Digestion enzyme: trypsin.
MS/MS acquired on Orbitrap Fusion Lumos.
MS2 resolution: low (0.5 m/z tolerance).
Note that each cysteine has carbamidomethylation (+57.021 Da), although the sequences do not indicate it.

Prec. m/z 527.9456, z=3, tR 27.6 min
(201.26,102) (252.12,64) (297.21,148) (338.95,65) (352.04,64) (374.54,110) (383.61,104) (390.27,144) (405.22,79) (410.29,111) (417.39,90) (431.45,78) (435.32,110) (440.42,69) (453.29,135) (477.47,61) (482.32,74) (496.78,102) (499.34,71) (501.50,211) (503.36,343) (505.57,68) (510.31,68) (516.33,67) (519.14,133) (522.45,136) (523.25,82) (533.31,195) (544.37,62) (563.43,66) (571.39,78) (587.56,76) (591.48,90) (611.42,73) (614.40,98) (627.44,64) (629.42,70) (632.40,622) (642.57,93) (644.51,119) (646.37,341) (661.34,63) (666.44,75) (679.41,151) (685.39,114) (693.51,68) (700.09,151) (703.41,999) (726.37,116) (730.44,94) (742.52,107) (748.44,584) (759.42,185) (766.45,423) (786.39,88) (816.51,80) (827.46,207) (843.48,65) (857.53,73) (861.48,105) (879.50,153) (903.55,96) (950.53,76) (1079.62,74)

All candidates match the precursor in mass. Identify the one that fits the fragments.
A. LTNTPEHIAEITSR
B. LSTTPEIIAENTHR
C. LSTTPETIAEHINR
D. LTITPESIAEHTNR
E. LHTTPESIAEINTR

Pick E, LHTTPESIAEINTR. Count the b and y ions that match: 4 for A, 4 for B, 5 for C, 3 for D and 18 for E.

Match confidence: 0.99
Matched peaks: 252.12: y4(2+), 383.61: b7(2+), 390.27: y3, 431.45: b8-18(2+), 435.32: b4-18, 440.42: b8(2+), 453.29: b4, 503.36: y4, 614.40: y5-18, 632.40: y5, 661.34: b6-18, 666.44: y12(2+), 679.41: b6, 685.39: y6-18, 703.41: y6, 748.44: b7-18, 766.45: b7, 816.51: y7, 861.48: b8-18, 879.50: b8, 903.55: y8, 950.53: b9, 1079.62: b10